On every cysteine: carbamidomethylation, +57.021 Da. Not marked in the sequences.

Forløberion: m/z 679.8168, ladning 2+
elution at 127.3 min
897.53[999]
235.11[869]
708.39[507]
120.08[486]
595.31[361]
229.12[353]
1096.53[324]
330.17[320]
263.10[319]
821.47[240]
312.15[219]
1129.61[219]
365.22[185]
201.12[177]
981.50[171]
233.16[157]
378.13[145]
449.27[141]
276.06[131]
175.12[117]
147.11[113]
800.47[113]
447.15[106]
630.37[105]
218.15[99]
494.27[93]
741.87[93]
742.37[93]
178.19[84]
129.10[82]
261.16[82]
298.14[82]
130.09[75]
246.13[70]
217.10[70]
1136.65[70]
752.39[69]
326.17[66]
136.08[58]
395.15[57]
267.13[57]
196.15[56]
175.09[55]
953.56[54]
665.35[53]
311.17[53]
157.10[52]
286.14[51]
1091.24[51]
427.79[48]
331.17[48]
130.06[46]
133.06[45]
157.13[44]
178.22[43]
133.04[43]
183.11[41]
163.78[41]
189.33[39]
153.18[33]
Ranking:
1. DFDCIITEFAK	0.99
Modified residues: only the fixed ones; Error: -2.5 ppm; Matched intensity: 48%; Bonds covered: 8 of 10; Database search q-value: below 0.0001; Source protein: Leucine-rich glioma-inactivated protein 1 (LGI1, O95970)
Fragment ions: a2 (235.11); y6 (708.39); immonium F (120.08); y5 (595.31); y9 (1096.53); b2 (263.10); y7 (821.47); y3 (365.22); y2-NH3 (201.12); y8 (981.50); b3 (378.13); DC internal (276.06); y1 (147.11); y2 (218.15); y1-H2O (129.10); y1-NH3 (130.09); immonium C(cam) (133.04)
Apparently also in the isolation window: VETMPGLGWVLR, charge 2, m/z 679.37; its peaks: y1 (175.12); b2 (229.12); b3 (330.17); y5 (630.37); y7 (800.47); y8 (897.53); y10 (1129.61)

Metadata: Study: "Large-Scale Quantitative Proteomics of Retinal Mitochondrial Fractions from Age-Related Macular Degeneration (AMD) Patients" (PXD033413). Source organism: Homo sapiens. Sample details: material: retinal pigment epithelium, organelle-enriched fraction; clinical group: early AMD (Minnesota Grading System stage 2). The digestion used trypsin. Note that the instrument was Orbitrap Fusion Lumos.